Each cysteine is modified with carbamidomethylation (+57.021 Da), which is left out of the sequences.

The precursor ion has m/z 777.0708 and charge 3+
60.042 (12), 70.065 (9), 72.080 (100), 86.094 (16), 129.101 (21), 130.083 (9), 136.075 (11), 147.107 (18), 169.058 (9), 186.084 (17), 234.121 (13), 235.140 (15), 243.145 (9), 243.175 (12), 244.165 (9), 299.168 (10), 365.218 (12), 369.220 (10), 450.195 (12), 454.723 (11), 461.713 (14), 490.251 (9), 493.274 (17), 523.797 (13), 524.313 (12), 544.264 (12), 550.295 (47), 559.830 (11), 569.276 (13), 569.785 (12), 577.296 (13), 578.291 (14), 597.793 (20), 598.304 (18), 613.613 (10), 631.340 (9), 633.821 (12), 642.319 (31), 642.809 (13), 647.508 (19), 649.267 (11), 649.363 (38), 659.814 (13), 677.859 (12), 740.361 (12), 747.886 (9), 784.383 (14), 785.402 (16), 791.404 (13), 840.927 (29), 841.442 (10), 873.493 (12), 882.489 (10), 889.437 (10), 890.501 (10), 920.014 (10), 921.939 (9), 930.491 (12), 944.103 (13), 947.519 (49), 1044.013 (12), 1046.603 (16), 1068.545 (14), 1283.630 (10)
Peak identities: 365.218 y3 +FAK | 493.274 y4 +Q | 550.295 y5 +G | 649.363 y6 +V | 890.501 y8 +QL | 947.519 y9 +G | 1046.603 y10 +V | 523.797 y10²⁺ | 631.340 y13²⁺ +SGA | 577.296 b5 | 740.361 b6 +Y | 1068.545 b10 | 578.291 b11²⁺ +S | 1283.630 b13 +GA | 642.319 b13²⁺ | 784.383 b16²⁺ +VGQ | 840.927 b17²⁺ +L | 129.101 y1-H2O | 130.083 y1-NH3 | 873.493 y8-NH3 | 930.491 y9-NH3 | 454.723 b8-H2O²⁺ | 490.251 b9-H2O²⁺ | 569.276 b11-H2O²⁺ | 569.785 b11-NH3²⁺ | 597.793 b12-H2O²⁺ | 299.168 int. GQL | 72.080 imm V | 86.094 imm L/I | 136.075 imm Y
ID: KGEYVYVSAASGAVGQLVGQFAK - probable
Calculated mass: 2328.2114 Da
Error: -8.9 ppm
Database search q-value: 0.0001
Order not fixed by the main ion series: K1-V5, V7-A10, G12-A13, F21-K23

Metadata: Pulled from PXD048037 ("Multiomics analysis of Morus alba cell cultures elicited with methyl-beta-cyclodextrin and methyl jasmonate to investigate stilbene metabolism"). The sample analysed here came from Morus alba. The sample: material: suspension culture cells; extract: total protein, phenol extraction, tryptic digest. Proteolysis was carried out with trypsin. Which instrument and fragmentation? 6550 iFunnel Q-TOF LC/MS and CID.